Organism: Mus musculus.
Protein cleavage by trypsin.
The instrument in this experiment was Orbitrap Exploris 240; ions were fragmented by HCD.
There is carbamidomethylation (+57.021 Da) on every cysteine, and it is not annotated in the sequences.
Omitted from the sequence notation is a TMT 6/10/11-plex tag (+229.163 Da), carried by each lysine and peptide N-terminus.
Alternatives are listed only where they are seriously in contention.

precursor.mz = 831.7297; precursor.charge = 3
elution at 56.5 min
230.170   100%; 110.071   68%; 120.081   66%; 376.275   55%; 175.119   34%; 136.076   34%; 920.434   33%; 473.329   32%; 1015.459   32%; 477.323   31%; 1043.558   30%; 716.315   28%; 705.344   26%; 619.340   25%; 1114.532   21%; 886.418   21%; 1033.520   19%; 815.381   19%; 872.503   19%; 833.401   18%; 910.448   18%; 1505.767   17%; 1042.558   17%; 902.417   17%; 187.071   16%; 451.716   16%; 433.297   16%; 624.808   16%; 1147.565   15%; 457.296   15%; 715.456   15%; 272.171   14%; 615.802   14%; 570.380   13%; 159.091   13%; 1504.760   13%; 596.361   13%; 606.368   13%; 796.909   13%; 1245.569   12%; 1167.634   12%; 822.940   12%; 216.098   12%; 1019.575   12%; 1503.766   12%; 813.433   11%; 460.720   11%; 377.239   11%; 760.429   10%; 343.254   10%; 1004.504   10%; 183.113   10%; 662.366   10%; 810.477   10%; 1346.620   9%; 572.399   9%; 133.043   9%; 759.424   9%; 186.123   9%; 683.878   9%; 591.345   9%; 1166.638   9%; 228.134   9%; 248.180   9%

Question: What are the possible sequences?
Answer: LCSDQSLNTMVEAVGSHEMR
Chance of being right: 99%

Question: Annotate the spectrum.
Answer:
175.119 y1
716.315 y6
815.381 y7
886.418 y8
1015.459 y9
1114.532 y10
1245.569 y11
1346.620 y12
343.254 b1
705.344 b4
833.401 b5
920.434 b6
1033.520 b7
1147.565 b8
902.417 b6-H2O
228.134 internal AVG
110.071 immonium H
133.043 immonium C(cam)
230.170 tag ion

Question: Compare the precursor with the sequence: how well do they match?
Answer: m/z calculated: 831.7293. Resulting error: +0.5 ppm.

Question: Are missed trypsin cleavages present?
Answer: Missed cleavages: none.

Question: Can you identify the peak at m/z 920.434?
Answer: Ion: b6. m/z: 920.434. Corresponds to the first 6 residues (LCSDQS), charge 1+.

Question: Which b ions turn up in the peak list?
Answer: b1, b4, b5, b6, b7 and b8.